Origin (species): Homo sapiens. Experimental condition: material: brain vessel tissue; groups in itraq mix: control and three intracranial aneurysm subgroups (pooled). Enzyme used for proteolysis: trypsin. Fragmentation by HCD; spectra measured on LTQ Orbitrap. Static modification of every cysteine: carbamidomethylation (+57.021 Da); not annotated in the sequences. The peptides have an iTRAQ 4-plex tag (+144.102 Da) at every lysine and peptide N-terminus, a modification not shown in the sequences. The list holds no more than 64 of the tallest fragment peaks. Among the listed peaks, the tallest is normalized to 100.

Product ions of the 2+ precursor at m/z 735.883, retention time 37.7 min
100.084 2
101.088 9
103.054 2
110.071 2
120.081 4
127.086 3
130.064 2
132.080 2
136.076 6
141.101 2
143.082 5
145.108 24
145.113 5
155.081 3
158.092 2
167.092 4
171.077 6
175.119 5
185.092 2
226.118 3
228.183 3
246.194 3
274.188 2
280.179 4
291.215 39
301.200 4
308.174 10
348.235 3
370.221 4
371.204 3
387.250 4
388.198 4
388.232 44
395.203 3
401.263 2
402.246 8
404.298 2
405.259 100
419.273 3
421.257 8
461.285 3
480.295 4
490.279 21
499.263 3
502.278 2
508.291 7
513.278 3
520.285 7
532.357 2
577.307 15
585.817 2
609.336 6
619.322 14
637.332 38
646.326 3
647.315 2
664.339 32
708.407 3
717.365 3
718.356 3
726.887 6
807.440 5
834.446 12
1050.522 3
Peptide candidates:
* YLSEVASGDNK (99%)
Modified residues: only the fixed ones | Share of listed intensity explained: 77% | Organism: Homo sapiens
Interpreted peaks:
Y immonium 136.076
whole tag 145.108
y1-NH3 274.188
a1 280.179
y1 291.215
b1 308.174
y2-H2O 387.250
y2-NH3 388.232
y2 405.259
b2 421.257
a3 480.295
b3-H2O 490.279
y3-H2O 502.278
b3 508.291
y3 520.285
y4 577.307
a4 609.336
b4-H2O 619.322
b4 637.332
y5-H2O 646.326
y5-NH3 647.315
y5 664.339
y6-H2O 717.365
y6-NH3 718.356
p-H2O²⁺ 726.887
b6 807.440
y7 834.446
y9 1050.522